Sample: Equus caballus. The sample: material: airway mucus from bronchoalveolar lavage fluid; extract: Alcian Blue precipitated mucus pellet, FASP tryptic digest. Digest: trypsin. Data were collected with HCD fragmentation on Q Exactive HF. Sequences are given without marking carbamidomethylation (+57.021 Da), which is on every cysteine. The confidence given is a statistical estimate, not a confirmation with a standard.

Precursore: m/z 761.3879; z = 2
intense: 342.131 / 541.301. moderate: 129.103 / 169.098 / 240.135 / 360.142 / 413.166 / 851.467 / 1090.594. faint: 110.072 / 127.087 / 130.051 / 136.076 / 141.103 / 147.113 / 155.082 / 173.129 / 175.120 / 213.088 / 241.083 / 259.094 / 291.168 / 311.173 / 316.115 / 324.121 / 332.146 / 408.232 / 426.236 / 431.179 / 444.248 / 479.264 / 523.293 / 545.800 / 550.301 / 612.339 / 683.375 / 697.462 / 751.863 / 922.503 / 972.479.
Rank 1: KSDADLTWNSLSGK
Estimated probability: 60%
Precursor neutral mass: 1520.761 Da
Peak labels: y1-H2O 129.103; y1 147.113; y3 291.168